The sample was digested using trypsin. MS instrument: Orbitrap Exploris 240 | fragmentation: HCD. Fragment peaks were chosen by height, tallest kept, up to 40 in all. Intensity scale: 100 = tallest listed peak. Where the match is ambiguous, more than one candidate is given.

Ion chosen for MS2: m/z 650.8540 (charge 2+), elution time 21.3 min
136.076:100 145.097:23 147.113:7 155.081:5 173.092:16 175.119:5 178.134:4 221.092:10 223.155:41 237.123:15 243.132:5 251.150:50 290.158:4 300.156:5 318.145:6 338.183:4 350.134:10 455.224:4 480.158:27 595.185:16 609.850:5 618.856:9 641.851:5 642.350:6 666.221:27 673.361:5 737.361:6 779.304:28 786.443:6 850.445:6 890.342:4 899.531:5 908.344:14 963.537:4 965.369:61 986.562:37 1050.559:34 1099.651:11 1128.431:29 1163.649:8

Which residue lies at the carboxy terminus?
It is arginine (R).

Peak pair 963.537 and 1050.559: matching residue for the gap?
The observed gap, 87.022, agrees with the residue mass of serine (S), 87.032.

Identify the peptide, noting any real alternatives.
HLSLLTIM[Oxidation]SNR
Match probability: 99%
Also possible: -

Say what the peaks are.
175.119 -> y_1, 737.361 -> y_6, 850.445 -> y_7, 963.537 -> y_8, 1050.559 -> y_9, 1163.649 -> y_10, 251.150 -> b_2, 338.183 -> b_3, 673.361 -> y_6-CH4SO, 786.443 -> y_7-CH4SO, 899.531 -> y_8-CH4SO, 986.562 -> y_9-CH4SO, 1099.651 -> y_10-CH4SO, 223.155 -> a_2, 618.856 -> prec-CH4SO(2+), 641.851 -> prec-H2O(2+), 642.350 -> prec-H2O(2+) M+1

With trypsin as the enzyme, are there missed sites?
No.

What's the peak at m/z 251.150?
For m/z 251.150, the assignment is b_2: the first 2 residues (HL), charge 1+.

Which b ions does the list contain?
b2 and b3.